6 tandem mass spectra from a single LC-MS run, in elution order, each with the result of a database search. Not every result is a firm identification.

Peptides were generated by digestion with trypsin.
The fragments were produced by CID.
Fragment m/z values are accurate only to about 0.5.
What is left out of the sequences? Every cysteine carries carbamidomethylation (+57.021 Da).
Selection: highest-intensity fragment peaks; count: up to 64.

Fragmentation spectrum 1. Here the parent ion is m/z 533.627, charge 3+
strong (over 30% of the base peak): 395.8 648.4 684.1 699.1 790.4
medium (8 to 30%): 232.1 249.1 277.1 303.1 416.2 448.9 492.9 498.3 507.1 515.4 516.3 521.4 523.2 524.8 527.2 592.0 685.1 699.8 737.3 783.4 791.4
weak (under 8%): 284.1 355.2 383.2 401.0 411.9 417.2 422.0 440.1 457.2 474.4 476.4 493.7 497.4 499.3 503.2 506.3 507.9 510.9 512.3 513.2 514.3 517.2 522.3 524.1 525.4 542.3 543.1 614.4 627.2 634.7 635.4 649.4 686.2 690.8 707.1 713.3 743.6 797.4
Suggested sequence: RLDADDGVAAVVLAGR at M+1
How sure: firm
Other possibilities: none close
Modifications: none
Molecular formula: C67H116N22O23
Calculated monoisotopic mass: 1596.8584 Da
Fragment assignments:
mz,ion
684.1,b14++
648.4,b13++
592.0,b12++
515.4,y5
527.2,p-H2O+++
303.1,y3
492.9,b10++
516.3,y5 isotope
232.1,y2
498.3,y5-NH3
416.2,y4
514.3,y11++
614.4,y6
499.3,y5-NH3 isotope
542.3,b11++
417.2,y4 isotope

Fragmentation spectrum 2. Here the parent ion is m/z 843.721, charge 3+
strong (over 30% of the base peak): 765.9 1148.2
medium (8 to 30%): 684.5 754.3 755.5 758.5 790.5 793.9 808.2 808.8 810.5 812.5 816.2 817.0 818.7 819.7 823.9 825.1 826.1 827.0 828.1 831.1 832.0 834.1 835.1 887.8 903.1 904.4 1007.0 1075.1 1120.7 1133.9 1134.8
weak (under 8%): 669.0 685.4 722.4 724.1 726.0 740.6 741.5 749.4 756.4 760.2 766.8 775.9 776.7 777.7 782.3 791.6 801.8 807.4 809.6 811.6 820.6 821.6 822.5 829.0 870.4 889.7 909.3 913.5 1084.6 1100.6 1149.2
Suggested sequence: SGFAMTEPQVASSDATNIECAVSR at M+1
How sure: speculative
Other possibilities: none close
Fragment assignments:
mz,ion
904.4,b18++
790.5,y15++
1120.7,y10
903.1,y17++

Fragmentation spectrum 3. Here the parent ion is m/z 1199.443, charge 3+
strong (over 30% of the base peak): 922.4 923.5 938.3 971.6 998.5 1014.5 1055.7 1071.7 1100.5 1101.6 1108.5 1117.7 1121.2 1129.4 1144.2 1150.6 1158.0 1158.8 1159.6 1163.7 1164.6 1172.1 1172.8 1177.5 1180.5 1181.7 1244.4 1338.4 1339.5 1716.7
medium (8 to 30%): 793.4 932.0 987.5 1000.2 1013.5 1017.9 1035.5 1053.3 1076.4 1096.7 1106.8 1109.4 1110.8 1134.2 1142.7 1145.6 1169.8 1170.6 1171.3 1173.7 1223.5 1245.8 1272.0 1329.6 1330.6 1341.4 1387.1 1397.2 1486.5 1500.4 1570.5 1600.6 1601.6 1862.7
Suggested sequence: IGHGGGDGGDDDGDDDDYFDDFDDGEEEDGGLFR at M+1
How sure: good
Other possibilities: none close
Modifications: none
Molecular formula: C147H195N39O68
Calculated monoisotopic mass: 3594.3000 Da
Fragment assignments:
mz,ion
1108.5,y10
998.5,b20++
1338.4,y12
1339.5,y12 isotope
1129.4,b22++
1244.4,b24++
922.4,y8
938.3,b11
1055.7,b21++
1329.6,y23++
1053.3,b12
932.0,b19-H2O++ or y16++
1387.1,y24++
1109.4,y10 isotope
1570.5,b17
1601.6,y14 isotope
1862.7,y16
1223.5,y11
1272.0,y22++
1600.6,y14
793.4,y7
1142.7,y32+++
1013.5,y17++

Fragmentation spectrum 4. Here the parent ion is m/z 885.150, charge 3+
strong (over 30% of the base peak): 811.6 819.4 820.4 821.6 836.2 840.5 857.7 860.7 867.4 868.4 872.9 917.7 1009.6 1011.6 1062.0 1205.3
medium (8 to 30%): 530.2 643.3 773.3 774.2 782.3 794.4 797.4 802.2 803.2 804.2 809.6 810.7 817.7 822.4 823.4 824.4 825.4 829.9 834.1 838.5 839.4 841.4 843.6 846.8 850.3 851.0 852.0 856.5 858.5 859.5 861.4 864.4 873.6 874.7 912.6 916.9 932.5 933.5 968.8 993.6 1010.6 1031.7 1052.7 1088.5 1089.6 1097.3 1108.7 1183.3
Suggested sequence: FPTNATLQSEITQLVQTHILELR at M+1
How sure: fair
Other possibilities: none close
Fragment assignments:
mz,ion
1062.0,b19++ or y18++
836.2,y22+++
1009.6,y8
1108.7,y9
1183.3,b21++
643.3,y5
530.2,y4
1097.3,y19++

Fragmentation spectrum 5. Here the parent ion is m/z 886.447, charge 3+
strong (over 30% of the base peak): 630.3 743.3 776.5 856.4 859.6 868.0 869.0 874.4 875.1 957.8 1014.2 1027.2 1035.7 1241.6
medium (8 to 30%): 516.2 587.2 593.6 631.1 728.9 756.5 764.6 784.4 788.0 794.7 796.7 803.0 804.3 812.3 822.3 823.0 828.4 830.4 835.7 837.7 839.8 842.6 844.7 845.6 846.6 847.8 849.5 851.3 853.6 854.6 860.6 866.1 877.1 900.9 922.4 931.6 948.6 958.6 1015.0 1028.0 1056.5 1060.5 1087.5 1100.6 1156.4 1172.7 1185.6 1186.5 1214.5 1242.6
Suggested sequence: QSLEEPASDVGLETLCALINNNLR at M+1
How sure: good
Other possibilities: none close
Modifications: only the fixed ones
Molecular formula: C111H186N32O41S
Calculated monoisotopic mass: 2655.3174 Da
Fragment assignments:
mz,ion
957.8,b18++
630.3,y5
1035.7,y19++
1241.6,b23++
776.5,b15-H2O++
856.4,y7
743.3,y6
1014.2,b19++
900.9,b17++
728.9,b14++
516.2,y4
1087.5,y9
1056.5,b10
587.2,b5

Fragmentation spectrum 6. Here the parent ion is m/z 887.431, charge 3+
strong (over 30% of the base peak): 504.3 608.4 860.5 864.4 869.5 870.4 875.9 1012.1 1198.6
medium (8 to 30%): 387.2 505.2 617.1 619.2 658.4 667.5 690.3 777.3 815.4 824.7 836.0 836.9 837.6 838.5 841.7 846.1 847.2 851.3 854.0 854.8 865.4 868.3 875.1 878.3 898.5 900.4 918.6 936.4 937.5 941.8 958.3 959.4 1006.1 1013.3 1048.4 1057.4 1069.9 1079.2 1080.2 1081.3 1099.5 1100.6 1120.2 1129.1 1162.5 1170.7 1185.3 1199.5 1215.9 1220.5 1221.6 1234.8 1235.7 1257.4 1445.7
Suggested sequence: DGFTTLDSVYVQLENLSSADPPYK at M+1
How sure: firm
Other possibilities: none close
Modifications: none
Molecular formula: C119H179N27O42
Calculated monoisotopic mass: 2658.2701 Da
Fragment assignments:
mz,ion
504.3,y4
864.4,y8
1198.6,b11
1012.1,b19-H2O++
777.3,y7
619.2,y5
898.5,b16++
936.4,b9
1170.7,y21++
1220.5,y11
1199.5,b11 isotope
865.4,y8 isotope
1099.5,b10
505.2,y4 isotope
690.3,y6
1221.6,y11 isotope
667.5,y12++
1120.2,y20++
1100.6,b10 isotope
658.4,y12-H2O++
937.5,b9 isotope